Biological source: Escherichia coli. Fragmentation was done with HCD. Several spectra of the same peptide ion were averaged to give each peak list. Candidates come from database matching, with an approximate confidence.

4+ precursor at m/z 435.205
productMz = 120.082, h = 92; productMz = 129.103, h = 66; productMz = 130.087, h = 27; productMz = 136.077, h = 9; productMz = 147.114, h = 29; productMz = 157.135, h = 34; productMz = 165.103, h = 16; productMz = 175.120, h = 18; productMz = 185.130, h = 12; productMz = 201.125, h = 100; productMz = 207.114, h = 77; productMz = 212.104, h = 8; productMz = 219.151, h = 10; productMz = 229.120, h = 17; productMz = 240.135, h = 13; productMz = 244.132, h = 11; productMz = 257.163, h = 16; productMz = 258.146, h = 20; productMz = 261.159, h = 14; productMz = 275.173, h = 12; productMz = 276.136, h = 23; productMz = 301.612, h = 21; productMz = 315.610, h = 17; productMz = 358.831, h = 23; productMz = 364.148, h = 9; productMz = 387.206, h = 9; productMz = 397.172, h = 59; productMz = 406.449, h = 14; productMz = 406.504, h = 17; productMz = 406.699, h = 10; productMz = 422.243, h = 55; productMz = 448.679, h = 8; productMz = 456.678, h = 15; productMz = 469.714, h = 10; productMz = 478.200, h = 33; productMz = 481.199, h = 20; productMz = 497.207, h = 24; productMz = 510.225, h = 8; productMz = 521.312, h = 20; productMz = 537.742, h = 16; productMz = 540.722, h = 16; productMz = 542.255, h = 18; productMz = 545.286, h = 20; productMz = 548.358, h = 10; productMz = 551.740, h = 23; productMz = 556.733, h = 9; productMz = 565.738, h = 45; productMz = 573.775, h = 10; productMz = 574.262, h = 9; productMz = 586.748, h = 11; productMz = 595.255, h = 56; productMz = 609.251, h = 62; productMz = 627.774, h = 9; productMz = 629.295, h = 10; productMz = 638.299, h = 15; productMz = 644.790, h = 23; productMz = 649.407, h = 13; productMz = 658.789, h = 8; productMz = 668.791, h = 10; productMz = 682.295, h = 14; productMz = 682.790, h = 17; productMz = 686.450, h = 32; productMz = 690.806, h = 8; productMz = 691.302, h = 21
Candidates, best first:
1. DISFEAPNAPHVFQK, carrying a potassium ion in place of a proton (+37.956 Da) at an undetermined site (confidence 0.90)
From protein: Protein-export protein SecB (secB, P0AG86); Protein positions: 20-34; Protein's organism: Escherichia coli
What each peak is:
productMz = 120.082, h = 92, ann = immonium F; productMz = 129.103, h = 66, ann = y1-18; productMz = 130.087, h = 27, ann = y1-17; productMz = 136.077, h = 9, ann = ?; productMz = 147.114, h = 29, ann = y1; productMz = 157.135, h = 34, ann = ?; productMz = 165.103, h = 16, ann = ?; productMz = 175.120, h = 18, ann = ?; productMz = 185.130, h = 12, ann = ?; productMz = 201.125, h = 100, ann = a2; productMz = 207.114, h = 77, ann = ?; productMz = 212.104, h = 8, ann = ?; productMz = 219.151, h = 10, ann = ?; productMz = 229.120, h = 17, ann = b2; productMz = 240.135, h = 13, ann = ?; productMz = 244.132, h = 11, ann = ?; productMz = 257.163, h = 16, ann = y2-18; productMz = 258.146, h = 20, ann = y2-17; productMz = 261.159, h = 14, ann = y4^2+; productMz = 275.173, h = 12, ann = y2; productMz = 276.136, h = 23, ann = ?; productMz = 301.612, h = 21, ann = ?; productMz = 315.610, h = 17, ann = ?; productMz = 358.831, h = 23, ann = ?; productMz = 364.148, h = 9, ann = ?; productMz = 387.206, h = 9, ann = ?; productMz = 397.172, h = 59, ann = ?; productMz = 406.449, h = 14, ann = y14^4+; productMz = 406.504, h = 17, ann = ?; productMz = 406.699, h = 10, ann = y14^4+ M+1; productMz = 422.243, h = 55, ann = y3; productMz = 448.679, h = 8, ann = ?; productMz = 456.678, h = 15, ann = ?; productMz = 469.714, h = 10, ann = ?; productMz = 478.200, h = 33, ann = ?; productMz = 481.199, h = 20, ann = ?; productMz = 497.207, h = 24, ann = ?; productMz = 510.225, h = 8, ann = ?; productMz = 521.312, h = 20, ann = y4; productMz = 537.742, h = 16, ann = ?; productMz = 540.722, h = 16, ann = ?; productMz = 542.255, h = 18, ann = ?; productMz = 545.286, h = 20, ann = ?; productMz = 548.358, h = 10, ann = ?; productMz = 551.740, h = 23, ann = ?; productMz = 556.733, h = 9, ann = ?; productMz = 565.738, h = 45, ann = ?; productMz = 573.775, h = 10, ann = ?; productMz = 574.262, h = 9, ann = ?; productMz = 586.748, h = 11, ann = ?; productMz = 595.255, h = 56, ann = ?; productMz = 609.251, h = 62, ann = b11^2+; productMz = 627.774, h = 9, ann = ?; productMz = 629.295, h = 10, ann = y11-18^2+; productMz = 638.299, h = 15, ann = y11^2+; productMz = 644.790, h = 23, ann = ?; productMz = 649.407, h = 13, ann = ?; productMz = 658.789, h = 8, ann = b12^2+; productMz = 668.791, h = 10, ann = ?; productMz = 682.295, h = 14, ann = ?; productMz = 682.790, h = 17, ann = ?; productMz = 686.450, h = 32, ann = ?; productMz = 690.806, h = 8, ann = ?; productMz = 691.302, h = 21, ann = ?